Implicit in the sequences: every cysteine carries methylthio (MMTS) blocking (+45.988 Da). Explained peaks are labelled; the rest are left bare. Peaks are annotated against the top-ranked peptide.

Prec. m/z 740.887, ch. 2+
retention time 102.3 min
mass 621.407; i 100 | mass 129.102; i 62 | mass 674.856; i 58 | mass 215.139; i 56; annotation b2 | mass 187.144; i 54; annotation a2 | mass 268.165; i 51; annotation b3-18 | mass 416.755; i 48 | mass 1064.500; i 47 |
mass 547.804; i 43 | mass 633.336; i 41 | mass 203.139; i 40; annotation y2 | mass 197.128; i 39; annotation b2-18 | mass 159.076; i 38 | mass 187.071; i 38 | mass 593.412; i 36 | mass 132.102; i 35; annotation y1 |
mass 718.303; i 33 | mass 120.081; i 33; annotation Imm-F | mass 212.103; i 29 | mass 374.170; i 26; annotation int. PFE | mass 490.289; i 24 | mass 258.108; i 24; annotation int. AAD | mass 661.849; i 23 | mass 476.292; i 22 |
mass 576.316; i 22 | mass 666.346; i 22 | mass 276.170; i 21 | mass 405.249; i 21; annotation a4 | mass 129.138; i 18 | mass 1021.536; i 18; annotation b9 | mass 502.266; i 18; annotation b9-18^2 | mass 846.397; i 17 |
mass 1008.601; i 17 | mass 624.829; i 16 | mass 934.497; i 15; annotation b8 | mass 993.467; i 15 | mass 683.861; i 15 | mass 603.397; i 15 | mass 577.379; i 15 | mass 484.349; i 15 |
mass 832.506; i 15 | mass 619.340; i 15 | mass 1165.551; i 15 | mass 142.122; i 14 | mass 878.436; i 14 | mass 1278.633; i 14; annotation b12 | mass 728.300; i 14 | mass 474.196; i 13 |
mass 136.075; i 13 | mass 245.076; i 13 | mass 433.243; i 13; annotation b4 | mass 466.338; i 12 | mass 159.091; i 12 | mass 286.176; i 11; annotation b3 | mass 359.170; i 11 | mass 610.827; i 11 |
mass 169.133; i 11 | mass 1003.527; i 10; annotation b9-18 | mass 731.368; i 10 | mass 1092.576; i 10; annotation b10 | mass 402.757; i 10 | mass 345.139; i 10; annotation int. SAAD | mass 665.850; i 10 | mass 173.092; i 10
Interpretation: LTAFKPFESAADAL
Est. probability: 99%
Elemental formula: C69H105N15O21
Explained intensity: 32%
Protein match: Nucleolar protein 56 (AXG93_2415s1090, A0A176VUP9)
Residues: 91-104
Precursor neutral mass: 1479.759 Da
Termini: one end was not made by the enzyme

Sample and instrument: Source species: Marchantia polymorpha. The protein sample was treated with trypsin for digestion. The instrument in this experiment was Orbitrap Exploris 480; ions were fragmented by HCD.